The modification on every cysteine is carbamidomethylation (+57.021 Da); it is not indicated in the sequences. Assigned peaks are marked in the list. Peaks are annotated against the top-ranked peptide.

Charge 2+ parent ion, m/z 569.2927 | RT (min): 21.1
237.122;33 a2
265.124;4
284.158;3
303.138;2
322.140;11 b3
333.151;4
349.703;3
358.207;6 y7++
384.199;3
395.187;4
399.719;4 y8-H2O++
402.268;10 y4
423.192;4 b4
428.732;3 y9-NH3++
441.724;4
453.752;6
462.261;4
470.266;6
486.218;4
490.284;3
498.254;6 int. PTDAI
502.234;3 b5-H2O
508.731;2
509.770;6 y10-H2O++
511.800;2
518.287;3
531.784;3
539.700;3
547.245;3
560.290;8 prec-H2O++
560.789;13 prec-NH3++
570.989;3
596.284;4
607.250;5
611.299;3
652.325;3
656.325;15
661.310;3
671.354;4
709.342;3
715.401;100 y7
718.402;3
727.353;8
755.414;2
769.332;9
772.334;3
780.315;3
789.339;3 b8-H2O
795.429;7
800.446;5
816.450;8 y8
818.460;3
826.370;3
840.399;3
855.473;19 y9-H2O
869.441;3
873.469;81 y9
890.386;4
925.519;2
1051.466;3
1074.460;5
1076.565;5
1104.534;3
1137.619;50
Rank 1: TYGTPTDAIAK (good)
Modifications: none | Calculated mass: 1136.5714 Da | Mass error: -0.4 ppm | Share of listed intensity explained: 58% | Bond coverage: 4 of 10 | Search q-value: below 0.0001 | Precursor neutral mass: 1136.571 Da | Stretches of unproven order: T1-Y2, P5-D7, A8-K11

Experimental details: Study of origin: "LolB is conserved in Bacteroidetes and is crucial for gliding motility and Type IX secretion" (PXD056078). The biological source of the sample is Flavobacterium johnsoniae. Proteins were digested with trypsin. Instrument for these spectra: timsTOF Pro.